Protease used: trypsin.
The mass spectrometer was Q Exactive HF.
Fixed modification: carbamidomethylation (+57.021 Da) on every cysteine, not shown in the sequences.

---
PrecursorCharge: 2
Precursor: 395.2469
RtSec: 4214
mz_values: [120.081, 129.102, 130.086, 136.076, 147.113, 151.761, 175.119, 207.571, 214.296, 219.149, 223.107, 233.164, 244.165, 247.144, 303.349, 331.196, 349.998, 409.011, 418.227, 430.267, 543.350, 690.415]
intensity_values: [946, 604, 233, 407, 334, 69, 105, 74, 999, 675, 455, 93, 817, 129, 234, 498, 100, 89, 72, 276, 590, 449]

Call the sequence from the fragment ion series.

Precursor m/z 395.2469, charge 2+, neutral mass 788.479 Da.

y ladder (C-terminus first), start = water + proton (19.018):
y1 147.113: +128.095 = K
y2 244.165: +97.052 = P
y3 331.196: +87.031 = S
y4 430.267: +99.071 = V
y5 543.350: +113.083 = L/I
y6 690.415: +147.065 = F
Subtracting the last y ion from MH+: 99.07 = V

With a calculated mass of 788.480 Da, VFIVSPK is the matched peptide. The masses do not tell L from I, so that choice is not read from the ladders.

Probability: 99%
Assignments:
* 120.081 = Imm-F
* 129.102 = y1-18
* 130.086 = y1-17
* 147.113 = y1
* 219.149 = a2
* 244.165 = y2
* 247.144 = b2
* 331.196 = y3
* 430.267 = y4
* 543.350 = y5
* 690.415 = y6